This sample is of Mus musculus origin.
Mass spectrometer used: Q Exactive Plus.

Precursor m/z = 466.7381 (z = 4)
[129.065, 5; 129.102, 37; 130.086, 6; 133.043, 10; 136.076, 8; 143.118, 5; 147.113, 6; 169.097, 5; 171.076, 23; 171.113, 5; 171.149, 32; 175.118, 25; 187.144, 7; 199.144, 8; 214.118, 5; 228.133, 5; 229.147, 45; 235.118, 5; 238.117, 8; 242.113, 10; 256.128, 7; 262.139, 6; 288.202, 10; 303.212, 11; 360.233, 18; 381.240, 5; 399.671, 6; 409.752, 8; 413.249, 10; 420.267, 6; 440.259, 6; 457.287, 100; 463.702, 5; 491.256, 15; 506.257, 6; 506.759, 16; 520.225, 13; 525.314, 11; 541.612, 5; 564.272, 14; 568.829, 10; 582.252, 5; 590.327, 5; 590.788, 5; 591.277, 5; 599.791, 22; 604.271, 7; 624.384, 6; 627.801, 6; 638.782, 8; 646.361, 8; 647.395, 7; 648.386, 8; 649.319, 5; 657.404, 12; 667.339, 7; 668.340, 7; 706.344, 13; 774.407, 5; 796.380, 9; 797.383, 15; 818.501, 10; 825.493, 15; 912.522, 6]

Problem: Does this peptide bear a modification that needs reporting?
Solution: Reportable modification: yes; acetylation on the N-terminus and carbamidomethylation on C4.

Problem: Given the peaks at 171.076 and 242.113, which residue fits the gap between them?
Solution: Between the peaks lies a gap of 71.037, matching alanine (A), for which the residue mass is 71.037.

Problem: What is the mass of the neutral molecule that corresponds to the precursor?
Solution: Computed: 1862.923 Da. Method: (m/z − 1.00728) × 4.

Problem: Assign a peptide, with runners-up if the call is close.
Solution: (+42.01)-AGAC(+57.02)GKPHMSPASLPGKR
How sure: confident, 99%
Competing matches: nothing close

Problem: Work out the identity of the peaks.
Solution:
129.07	int(GA)
133.04	immonium C(cam)
169.10	int(PA)
171.08	b2
175.12	y1
214.12	a3
229.15	y4++
235.12	int(PH)
238.12	int(SPA-H2O)
242.11	b3
256.13	int(SPA)
303.21	y2
360.23	y3
413.25	y8++
440.26	y4-NH3
457.29	y4
520.23	b10++
541.61	y15+++
604.27	b12++
638.78	b13-H2O++
657.40	y6
825.49	y8
912.52	y9

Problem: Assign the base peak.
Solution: That's y4 at m/z 457.287, in other words the last 4 residues (PGKR), charge 1+.

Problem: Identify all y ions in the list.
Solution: y1, y2, y3, y4, y6, y8, y9 and y15.